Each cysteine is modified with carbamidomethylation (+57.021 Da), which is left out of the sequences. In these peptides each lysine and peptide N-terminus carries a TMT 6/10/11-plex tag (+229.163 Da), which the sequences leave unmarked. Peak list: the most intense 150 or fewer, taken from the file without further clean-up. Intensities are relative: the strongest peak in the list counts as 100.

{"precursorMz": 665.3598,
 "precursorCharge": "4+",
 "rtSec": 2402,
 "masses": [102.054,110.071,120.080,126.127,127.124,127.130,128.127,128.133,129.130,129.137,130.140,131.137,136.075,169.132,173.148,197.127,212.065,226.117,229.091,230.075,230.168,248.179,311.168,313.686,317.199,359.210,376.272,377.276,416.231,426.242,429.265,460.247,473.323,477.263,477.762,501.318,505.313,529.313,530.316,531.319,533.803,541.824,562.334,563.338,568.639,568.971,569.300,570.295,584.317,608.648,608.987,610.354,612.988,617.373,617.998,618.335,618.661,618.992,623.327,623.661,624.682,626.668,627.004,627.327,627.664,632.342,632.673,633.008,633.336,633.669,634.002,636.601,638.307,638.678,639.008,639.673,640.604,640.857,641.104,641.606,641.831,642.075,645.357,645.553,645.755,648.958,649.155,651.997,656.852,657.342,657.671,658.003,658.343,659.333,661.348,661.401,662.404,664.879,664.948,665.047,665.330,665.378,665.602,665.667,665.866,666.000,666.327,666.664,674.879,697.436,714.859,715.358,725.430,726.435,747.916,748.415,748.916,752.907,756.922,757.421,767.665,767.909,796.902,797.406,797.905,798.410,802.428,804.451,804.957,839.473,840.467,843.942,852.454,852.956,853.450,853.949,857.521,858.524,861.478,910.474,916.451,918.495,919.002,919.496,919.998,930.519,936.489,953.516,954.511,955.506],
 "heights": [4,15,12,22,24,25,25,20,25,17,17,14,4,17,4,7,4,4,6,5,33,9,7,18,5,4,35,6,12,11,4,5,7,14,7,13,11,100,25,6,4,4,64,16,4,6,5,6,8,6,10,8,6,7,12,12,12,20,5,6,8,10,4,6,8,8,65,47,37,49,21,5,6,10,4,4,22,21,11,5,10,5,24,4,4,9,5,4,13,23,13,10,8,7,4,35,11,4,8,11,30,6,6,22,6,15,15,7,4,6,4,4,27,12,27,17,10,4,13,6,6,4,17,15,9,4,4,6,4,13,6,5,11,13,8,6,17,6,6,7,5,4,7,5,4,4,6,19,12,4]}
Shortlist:
  EGLPVNNIFQHRS[+79.9663]PVVGEK (confidence 99%)
Formula: C110[13C]8H191N30[15N]2O35P | Calculated mass: 2657.4096 Da | Mass error: +0.2 ppm | Matched intensity: 52% | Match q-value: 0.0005 | Protein: Mediator of RNA polymerase II transcription subunit 16 (med16, E7F602) | Taxon: Danio rerio | Stretches of unproven order: P4-V5, F9-S13, P14-V15
Ion assignments: y1 = 376.27; y2 = 505.31; y3 = 562.33; y4 = 661.40; y6 = 857.52; y6++ = 429.27; y11++ = 796.90; y13++ = 910.47; b1 = 359.21; b2 = 416.23; b3 = 529.31; b5 = 725.43; b6 = 839.47; b7 = 953.52; y8-H3PO4++ = 541.82; y9-H3PO4++ = 610.35; y10-NH3++ = 714.86; y11-H3PO4++ = 747.92; y12-H3PO4++ = 804.45; y13-H3PO4++ = 861.48; y14-H3PO4++ = 918.50; b7-NH3 = 936.49; b13-H3PO4++ = 852.45; a3 = 501.32; a5 = 697.44; parent-H3PO4++++ = 640.86; int. PV-CO = 169.13; int. PV = 197.13; int. NN = 229.09; int. PVN = 311.17; E immonium = 102.05; H immonium = 110.07; F immonium = 120.08; intact tag = 230.17; reporter ion = 126.13; reporter ion = 127.12; reporter ion = 127.13; reporter ion = 128.13; reporter ion = 128.13; reporter ion = 129.13; reporter ion = 129.14; reporter ion = 130.14; reporter ion = 131.14; y1 isotope = 377.28; b3 isotope = 530.32; b3 2nd isotope = 531.32; y3 isotope = 563.34; parent-H3PO4++++ isotope = 641.10; y4 isotope = 662.40; y10-NH3++ isotope = 715.36; b5 isotope = 726.44; y11-H3PO4++ isotope = 748.42; y11-H3PO4++ 2nd isotope = 748.92; y11++ isotope = 797.41; y11++ 2nd isotope = 797.91; y11++ 3rd isotope = 798.41; y12-H3PO4++ isotope = 804.96; b13-H3PO4++ isotope = 852.96; b13-H3PO4++ 2nd isotope = 853.45; b13-H3PO4++ 3rd isotope = 853.95; y6 isotope = 858.52; y14-H3PO4++ isotope = 919.00; y14-H3PO4++ 2nd isotope = 919.50; y14-H3PO4++ 3rd isotope = 920.00

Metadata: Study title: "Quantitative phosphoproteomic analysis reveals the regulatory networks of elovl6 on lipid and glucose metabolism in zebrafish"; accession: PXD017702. Source organism: Danio rerio. Sample conditions: material: liver; extract: IMAC phosphopeptide enrichment; tmt mix: wild type and elovl6 knockout livers. Proteolysis was carried out with trypsin. Mass spectrometer Q Exactive Plus, fragmentation HCD.